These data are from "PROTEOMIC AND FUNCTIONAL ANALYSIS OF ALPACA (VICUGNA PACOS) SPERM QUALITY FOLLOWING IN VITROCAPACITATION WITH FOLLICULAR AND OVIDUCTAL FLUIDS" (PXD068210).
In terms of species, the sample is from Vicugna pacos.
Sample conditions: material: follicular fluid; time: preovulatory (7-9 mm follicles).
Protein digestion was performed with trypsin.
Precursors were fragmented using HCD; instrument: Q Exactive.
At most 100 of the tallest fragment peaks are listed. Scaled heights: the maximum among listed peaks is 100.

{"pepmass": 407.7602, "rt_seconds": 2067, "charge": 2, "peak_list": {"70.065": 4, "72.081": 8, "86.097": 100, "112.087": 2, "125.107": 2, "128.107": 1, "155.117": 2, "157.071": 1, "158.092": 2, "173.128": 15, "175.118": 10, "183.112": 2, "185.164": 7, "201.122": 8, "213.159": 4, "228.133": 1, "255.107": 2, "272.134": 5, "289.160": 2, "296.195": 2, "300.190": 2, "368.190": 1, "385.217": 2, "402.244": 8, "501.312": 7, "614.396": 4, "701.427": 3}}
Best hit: LSLVLNR
ID confidence: high, 99%
Elemental formula: C36H67N11O10
Calculated monoisotopic mass: 813.5072 Da
Error: -1.7 ppm
Backbone bonds with an ion: 6 of 6
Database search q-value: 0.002
Protein match: Albumin (ALB, A0A6I9IHM8)
Protein's organism: Vicugna pacos
Measured neutral mass: 813.506 Da
Termini: one end was not made by the enzyme
Order taken from the database: none
Ion assignments:
72.081 imm. V
86.097 imm. L/I
112.087 imm. R-NH3
158.092 y1-NH3+
173.128 a2+
175.118 y1+
183.112 b2-H2O+
185.164 LV-CO internal
201.122 b2+
213.159 LV internal
228.133 LN internal
272.134 y2-NH3+
289.160 y2+
296.195 b3-H2O+
300.190 SLV internal
385.217 y3-NH3+
402.244 y3+
501.312 y4+
614.396 y5+
701.427 y6+